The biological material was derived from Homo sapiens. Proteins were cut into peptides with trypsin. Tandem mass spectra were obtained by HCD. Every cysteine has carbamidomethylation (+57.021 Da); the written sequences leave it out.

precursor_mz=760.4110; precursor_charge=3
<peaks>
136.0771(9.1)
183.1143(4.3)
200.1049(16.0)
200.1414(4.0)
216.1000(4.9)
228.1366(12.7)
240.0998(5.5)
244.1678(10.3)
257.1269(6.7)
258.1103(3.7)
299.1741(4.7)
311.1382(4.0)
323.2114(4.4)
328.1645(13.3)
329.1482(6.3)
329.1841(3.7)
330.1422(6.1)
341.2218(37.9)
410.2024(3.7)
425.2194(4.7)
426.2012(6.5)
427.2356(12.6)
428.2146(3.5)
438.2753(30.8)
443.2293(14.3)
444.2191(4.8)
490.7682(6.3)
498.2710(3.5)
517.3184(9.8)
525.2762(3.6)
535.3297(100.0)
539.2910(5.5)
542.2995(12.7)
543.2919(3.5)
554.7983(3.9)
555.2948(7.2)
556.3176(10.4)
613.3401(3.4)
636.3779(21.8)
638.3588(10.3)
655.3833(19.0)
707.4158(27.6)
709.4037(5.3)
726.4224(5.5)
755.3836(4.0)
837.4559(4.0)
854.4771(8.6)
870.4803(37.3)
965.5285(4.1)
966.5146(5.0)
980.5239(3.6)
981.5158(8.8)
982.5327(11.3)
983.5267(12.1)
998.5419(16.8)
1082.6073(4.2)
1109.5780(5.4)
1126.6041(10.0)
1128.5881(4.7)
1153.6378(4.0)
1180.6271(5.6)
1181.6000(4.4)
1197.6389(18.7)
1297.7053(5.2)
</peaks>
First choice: INSQLVAQQ(deam)VAQQYATPPPPK, very likely or INSQLVAQ(deam)QVAQQYATPPPPK, long shot
Modified residues: deamidation on Q9
Molecular formula: C102H163N27O32
Intensity explained: 83%
Organism: Homo sapiens
Precursor neutral mass: 2278.211 Da
Order not fixed by the main ion series: I1-N2, S3-Q4, P20-K21
Ions assigned (first sequence):
imm Y: 136.0771
int. AQ: 200.1049
a2: 200.1414
int. SQ: 216.1000
b2: 228.1366
y2: 244.1678
int. QQ: 257.1269
int. QQ(deam): 258.1103
int. VAQ: 299.1741
y3-18: 323.2114
int. AQQ: 328.1645
int. AQQ(deam): 329.1482
int. SQL: 329.1841
int. NSQ: 330.1422
y3: 341.2218
b4-18: 425.2194
b4-17: 426.2012
y8-17(2+): 427.2356
y4: 438.2753
b4: 443.2293
y9-18(2+): 490.7682
y5: 535.3297
b5-17: 539.2910
y10-18(2+): 554.7983
y10-17(2+): 555.2948
b5: 556.3176
y6: 636.3779
b6-17: 638.3588
b6: 655.3833
y7: 707.4158
b7: 726.4224
b8-17: 837.4559
b8: 854.4771
y8: 870.4803
y9-18: 980.5239
y9-17: 981.5158
b9: 983.5267
y9: 998.5419
y10-17: 1109.5780
y10: 1126.6041
b11: 1153.6378
y11: 1197.6389